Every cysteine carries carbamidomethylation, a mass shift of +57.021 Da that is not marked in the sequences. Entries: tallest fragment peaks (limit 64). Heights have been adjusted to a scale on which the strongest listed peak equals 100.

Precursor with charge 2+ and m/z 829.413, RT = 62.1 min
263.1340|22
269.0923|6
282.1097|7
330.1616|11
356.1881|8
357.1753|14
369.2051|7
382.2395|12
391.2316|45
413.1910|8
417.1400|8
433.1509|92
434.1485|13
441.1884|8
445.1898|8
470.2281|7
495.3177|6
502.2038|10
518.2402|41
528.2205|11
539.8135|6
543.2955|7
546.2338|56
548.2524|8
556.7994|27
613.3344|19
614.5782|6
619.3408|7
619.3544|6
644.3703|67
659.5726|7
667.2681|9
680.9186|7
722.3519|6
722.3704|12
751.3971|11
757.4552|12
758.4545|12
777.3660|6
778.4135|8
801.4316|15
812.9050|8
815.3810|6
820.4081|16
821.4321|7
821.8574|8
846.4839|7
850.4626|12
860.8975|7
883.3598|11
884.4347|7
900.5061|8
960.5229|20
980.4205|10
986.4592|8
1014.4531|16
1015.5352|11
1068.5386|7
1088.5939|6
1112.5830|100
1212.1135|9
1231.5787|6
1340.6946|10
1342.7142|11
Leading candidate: DTTDLPEELPGVKPF (99%)
Mods: none
Molecular formula: C75H116N16O26
Calculated monoisotopic mass: 1656.8247 Da
Backbone bonds with an ion: 8 of 14
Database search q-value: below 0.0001
Neutral mass: 1656.811 Da
Specificity: one end was not made by the enzyme
Order not shown by the fragments: D1-T3, P10-V12, P14-F15
Assigned peaks:
- 263.1340: y2+
- 391.2316: y3+
- 644.3703: y6+
- 757.4552: y7+
- 1015.5352: y9+
- 1112.5830: y10+
- 556.7994: y10++
- 613.3344: y11++
- 1340.6946: y12+
- 433.1509: b4+
- 546.2338: b5+
- 1014.4531: b9+
- 528.2205: b5-H2O+
- 883.3598: b8-H2O+
- 518.2402: a5+
- 986.4592: a9+
- 820.4081: precursor-H2O++
- 330.1616: int(TDL)
- 382.2395: int(PGVK)

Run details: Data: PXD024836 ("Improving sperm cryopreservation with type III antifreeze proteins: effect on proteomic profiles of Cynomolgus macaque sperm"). Peptides were generated by digestion with trypsin. Tandem mass spectra were obtained on timsTOF Pro.